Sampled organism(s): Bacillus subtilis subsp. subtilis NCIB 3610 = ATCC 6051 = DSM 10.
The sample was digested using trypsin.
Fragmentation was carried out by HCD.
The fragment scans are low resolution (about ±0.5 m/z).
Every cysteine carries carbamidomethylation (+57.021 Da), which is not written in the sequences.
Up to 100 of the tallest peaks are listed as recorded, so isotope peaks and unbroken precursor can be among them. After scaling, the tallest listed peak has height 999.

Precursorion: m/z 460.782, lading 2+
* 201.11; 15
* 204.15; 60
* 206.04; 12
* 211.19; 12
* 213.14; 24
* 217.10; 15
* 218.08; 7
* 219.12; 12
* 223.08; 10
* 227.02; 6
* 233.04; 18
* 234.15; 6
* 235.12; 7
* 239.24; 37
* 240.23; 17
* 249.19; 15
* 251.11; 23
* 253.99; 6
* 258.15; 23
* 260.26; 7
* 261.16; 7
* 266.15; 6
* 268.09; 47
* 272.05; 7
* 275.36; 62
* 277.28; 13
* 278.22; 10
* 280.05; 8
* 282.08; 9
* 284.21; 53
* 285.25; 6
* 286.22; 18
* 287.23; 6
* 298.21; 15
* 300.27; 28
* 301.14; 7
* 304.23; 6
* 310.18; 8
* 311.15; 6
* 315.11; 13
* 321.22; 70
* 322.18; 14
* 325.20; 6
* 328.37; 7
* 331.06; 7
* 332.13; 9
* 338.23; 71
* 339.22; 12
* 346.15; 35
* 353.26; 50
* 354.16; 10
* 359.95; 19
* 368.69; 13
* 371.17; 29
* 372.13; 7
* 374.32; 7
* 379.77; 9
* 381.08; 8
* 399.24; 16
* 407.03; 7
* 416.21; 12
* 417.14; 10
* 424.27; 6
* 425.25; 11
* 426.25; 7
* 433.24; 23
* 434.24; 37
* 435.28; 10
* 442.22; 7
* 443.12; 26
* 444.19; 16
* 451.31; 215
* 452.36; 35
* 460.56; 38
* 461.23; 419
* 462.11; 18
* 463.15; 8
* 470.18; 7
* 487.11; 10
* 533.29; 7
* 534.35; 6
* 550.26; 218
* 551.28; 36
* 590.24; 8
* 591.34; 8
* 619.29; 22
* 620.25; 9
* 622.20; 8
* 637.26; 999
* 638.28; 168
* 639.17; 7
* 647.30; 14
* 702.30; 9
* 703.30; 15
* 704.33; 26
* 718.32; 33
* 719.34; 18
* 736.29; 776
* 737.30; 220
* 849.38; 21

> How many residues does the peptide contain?
8 residues long.

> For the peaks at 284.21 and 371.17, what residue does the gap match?
Taking the difference yields 86.96, in agreement with serine (S), residue mass 87.03.

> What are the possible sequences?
{"ALVSVIYR": "confident, 99%"}

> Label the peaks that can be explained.
* 284.21 = b3
* 321.22 = y2-17
* 338.23 = y2
* 353.26 = b4-18
* 354.16 = b4-18+i
* 371.17 = b4
* 372.13 = b4+i
* 433.24 = y3-18
* 434.24 = y3-17
* 435.28 = y3-17+i
* 451.31 = y3
* 550.26 = y4
* 551.28 = y4+i
* 619.29 = y5-18
* 620.25 = y5-18+i
* 637.26 = y5
* 638.28 = y5+i
* 736.29 = y6
* 737.30 = y6+i
* 849.38 = y7

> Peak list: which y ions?
y2, y3, y4, y5, y6 and y7.